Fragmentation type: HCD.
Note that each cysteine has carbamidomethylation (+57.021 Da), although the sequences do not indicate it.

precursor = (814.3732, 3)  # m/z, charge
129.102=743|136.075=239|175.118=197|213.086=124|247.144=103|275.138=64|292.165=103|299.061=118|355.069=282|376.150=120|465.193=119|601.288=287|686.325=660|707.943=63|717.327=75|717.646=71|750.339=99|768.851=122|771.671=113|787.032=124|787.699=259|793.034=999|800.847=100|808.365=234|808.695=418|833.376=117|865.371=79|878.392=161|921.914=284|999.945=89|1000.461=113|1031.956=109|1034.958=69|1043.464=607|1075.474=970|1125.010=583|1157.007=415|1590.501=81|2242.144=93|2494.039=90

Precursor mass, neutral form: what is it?
2440.098 Da, which is the difference m/z − 1.00728 multiplied by 3.

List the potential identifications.
KYSGYLEHM[+15.9949]DRPFDSNYFR (near certain, 99%)

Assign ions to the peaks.
136.075 = imm. Y, 175.118 = y1, 275.138 = b2-NH3, 292.165 = b2, 601.288 = y9²⁺, 686.325 = y5, 768.851 = y12-CH4SO²⁺, 771.671 = y18³⁺, 793.034 = p-CH4SO³⁺, 800.847 = y12²⁺, 808.365 = p-H2O³⁺, 808.695 = p-NH3³⁺, 833.376 = y13-CH4SO²⁺, 865.371 = y13²⁺, 878.392 = b14²⁺, 921.914 = b15²⁺, 1031.956 = y16²⁺, 1075.474 = y17²⁺, 1125.010 = y18-CH4SO²⁺, 1157.007 = y18²⁺